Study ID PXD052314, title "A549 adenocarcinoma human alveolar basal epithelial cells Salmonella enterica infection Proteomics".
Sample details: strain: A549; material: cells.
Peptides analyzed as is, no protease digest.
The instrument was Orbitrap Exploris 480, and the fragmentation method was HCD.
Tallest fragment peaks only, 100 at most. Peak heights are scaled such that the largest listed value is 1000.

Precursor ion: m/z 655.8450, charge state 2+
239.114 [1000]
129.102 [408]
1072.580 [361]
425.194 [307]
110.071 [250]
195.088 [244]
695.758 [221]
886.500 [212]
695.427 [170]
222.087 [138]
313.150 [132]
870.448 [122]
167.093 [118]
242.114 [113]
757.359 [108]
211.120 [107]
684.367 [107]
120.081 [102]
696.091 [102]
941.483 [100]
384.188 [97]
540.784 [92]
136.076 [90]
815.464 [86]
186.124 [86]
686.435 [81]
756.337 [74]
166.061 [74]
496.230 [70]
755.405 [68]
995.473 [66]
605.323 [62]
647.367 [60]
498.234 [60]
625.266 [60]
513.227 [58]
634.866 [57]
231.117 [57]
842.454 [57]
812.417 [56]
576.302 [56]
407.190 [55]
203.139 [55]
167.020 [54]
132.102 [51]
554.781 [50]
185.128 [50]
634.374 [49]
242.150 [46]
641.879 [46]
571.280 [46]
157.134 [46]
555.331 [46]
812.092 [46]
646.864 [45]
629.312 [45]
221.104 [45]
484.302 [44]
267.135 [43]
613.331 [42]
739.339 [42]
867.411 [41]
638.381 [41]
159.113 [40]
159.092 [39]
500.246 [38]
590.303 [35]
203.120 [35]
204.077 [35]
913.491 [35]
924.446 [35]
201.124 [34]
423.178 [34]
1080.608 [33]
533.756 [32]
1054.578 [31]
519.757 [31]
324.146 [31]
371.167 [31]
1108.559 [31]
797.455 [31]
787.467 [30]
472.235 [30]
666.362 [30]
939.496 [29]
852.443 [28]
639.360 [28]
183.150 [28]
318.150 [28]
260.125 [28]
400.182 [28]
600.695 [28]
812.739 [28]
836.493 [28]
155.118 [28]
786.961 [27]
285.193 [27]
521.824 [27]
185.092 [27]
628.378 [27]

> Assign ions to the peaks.
  132.102 y1 +L
  203.139 y2 +A
  815.464 y9
  886.500 y10 +A
  1072.580 y11 +W
  605.323 y12²⁺ +H
  239.114 b2 +TH
  425.194 b3 +W
  496.230 b4 +A
  867.411 b8
  995.473 b10 +GA
  498.234 b10²⁺
  1108.559 b11 +L
  554.781 b11²⁺
  590.303 b12²⁺ +A
  185.128 y2-H2O
  797.455 y9-H2O
  1054.578 y11-H2O
  221.104 b2-H2O
  211.120 a2
  242.150 int GAL
  110.071 imm. H
  159.092 imm. W

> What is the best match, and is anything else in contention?
THWAEGGKGALAL
Estimated probability: 99%

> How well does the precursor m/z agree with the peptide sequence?
Using the theoretical m/z of 655.8462, one obtains an error of -1.9 ppm.

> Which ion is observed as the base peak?
Identity of m/z 239.114: b2 - the first 2 residues (TH), charge 1+.

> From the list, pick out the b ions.
b2, b3, b4, b8, b10, b11 and b12.